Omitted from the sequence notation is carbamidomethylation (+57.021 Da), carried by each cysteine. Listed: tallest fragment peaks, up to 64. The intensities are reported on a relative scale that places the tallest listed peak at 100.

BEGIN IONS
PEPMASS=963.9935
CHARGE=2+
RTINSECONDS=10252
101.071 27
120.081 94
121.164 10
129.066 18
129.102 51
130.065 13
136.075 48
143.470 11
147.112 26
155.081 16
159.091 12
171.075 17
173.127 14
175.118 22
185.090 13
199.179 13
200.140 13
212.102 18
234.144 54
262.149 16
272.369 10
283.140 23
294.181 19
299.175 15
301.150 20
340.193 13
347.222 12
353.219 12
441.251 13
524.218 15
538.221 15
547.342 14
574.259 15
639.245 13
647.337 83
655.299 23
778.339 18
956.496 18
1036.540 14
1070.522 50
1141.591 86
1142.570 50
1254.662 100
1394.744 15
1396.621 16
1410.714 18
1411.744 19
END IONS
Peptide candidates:
- AGATSEGVLANFFN[Deamidated]SLLSK [high]
- AGATSEGVLAN[Deamidated]FFNSLLSK [very low]
The fragments leave the site open.
Error: -0.5 ppm
Bond coverage: 8 of 18
Species: Homo sapiens
Neutral mass: 1925.972 Da
Order not shown by the fragments: A1-G2, A3-T4, S5-V8, A10-N11, F12-N14, S15-L17
Assigned peaks, taking the likeliest candidate: a2 101.07, imm(F) 120.08, b2 129.07, y1-H2O 129.10, y1 147.11, y2 234.14, b4-H2O 283.14, b4 301.15, y5 547.34, b8-H2O 655.30, y8 956.50, y10 1141.59, y11 1254.66

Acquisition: Sample origin: Homo sapiens. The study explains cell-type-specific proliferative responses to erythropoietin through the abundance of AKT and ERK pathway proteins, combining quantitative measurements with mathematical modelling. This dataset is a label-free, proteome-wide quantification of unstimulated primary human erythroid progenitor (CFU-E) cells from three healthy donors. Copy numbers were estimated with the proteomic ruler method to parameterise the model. Experimental condition: strain: primary erythroid progenitor (CFU-E) cells; material: whole cell lysate; clinical group: healthy donor; treatment: unstimulated, growth factor deprived; method: label-free LC-MS/MS, Q Exactive. Cleavage enzyme: trypsin. Tandem mass spectra were obtained by HCD.